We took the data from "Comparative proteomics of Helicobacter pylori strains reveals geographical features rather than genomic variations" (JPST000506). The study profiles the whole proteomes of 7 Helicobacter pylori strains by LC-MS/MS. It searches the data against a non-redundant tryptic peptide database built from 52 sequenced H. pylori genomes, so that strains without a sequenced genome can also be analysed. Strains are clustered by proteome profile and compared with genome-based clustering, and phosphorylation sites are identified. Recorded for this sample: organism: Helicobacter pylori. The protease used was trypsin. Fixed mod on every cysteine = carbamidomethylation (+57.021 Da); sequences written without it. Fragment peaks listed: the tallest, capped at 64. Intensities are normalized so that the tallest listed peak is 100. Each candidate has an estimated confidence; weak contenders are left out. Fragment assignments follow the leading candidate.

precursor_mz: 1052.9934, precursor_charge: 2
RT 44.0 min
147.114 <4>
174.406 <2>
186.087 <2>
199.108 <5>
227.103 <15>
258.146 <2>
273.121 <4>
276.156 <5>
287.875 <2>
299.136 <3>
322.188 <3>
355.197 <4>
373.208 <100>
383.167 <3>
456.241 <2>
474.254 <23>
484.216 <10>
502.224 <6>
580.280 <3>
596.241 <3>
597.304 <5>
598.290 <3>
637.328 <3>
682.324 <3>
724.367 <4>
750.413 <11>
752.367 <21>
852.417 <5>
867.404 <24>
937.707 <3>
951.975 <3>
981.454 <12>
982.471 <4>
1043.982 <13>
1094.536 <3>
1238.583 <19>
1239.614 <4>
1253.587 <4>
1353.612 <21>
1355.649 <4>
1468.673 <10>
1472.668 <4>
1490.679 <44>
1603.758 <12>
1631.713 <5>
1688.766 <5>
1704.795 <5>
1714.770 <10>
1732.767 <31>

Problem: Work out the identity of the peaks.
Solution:
147.114 y1 +K
276.156 y2 +E
373.208 y3 +P
474.254 y4 +T
637.328 y5 +Y
852.417 y7 +TN
981.454 y8 +E
1094.536 y9 +I
1238.583 y11 +GS
1353.612 y12 +D
1490.679 y13 +H
1603.758 y14 +I
1704.795 y15 +T
186.087 b2 +AN
273.121 b3 +S
502.224 b5 +QT
752.367 b7 +IH
867.404 b8 +D
1253.587 b12
1468.673 b14 +TN
1631.713 b15 +Y
1732.767 b16 +T
258.146 y2-H2O
355.197 y3-H2O
456.241 y4-H2O
1472.668 y13-H2O
383.167 b4-H2O
484.216 b5-H2O
597.304 b6-H2O
598.290 b6-NH3
1714.770 b16-H2O
1043.982 p-H2O++
199.108 int. TP
227.103 int. PE

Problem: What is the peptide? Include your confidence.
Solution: ANSQTIHDGSIETNYTPEK - very strong